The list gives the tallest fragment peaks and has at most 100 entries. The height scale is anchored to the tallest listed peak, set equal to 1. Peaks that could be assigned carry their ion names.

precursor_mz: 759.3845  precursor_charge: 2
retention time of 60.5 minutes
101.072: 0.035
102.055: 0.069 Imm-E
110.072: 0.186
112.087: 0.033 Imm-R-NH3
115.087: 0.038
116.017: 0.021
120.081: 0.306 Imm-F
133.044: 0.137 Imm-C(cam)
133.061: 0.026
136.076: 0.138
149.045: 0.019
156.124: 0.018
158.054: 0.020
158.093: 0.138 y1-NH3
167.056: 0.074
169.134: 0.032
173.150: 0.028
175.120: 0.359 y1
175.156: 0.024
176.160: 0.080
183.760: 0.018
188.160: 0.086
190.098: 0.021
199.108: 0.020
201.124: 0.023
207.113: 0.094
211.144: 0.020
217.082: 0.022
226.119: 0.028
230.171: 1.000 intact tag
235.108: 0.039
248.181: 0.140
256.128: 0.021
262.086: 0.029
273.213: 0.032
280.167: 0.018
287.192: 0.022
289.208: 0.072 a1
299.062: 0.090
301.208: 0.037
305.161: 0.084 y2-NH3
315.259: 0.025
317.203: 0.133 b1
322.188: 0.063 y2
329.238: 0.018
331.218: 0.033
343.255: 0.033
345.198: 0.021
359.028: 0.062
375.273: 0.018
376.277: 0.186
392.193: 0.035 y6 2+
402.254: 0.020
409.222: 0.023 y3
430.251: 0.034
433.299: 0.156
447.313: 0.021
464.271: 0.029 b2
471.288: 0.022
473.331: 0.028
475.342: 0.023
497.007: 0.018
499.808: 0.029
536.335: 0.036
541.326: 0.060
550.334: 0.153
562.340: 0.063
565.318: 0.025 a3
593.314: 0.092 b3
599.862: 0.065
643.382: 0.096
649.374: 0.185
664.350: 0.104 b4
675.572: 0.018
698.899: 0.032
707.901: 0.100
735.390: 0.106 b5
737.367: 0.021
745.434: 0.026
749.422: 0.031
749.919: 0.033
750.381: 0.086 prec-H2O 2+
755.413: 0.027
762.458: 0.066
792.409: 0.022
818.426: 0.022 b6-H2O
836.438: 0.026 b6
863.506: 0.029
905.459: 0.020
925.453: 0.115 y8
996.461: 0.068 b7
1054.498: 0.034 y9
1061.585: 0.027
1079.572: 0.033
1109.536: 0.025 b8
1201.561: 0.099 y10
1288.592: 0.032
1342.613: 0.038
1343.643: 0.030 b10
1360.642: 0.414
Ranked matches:
- [+229.1629]-SFEAATC[+57.0215]ISFR (99%)
Elemental formula: C64[13C]4H105N16[15N]O20S; Monoisotopic mass: 1516.7547 Da; Mass error: -0.2 ppm; Cleavages seen: 10 of 10; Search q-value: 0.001; Order not shown by the fragments: none

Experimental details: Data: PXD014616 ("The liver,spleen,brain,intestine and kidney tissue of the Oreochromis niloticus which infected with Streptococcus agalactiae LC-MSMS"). Taxon: Oreochromis niloticus niloticus. Sample conditions: fraction: 5. Digestion protease: trypsin. Which instrument and fragmentation? Q Exactive and HCD.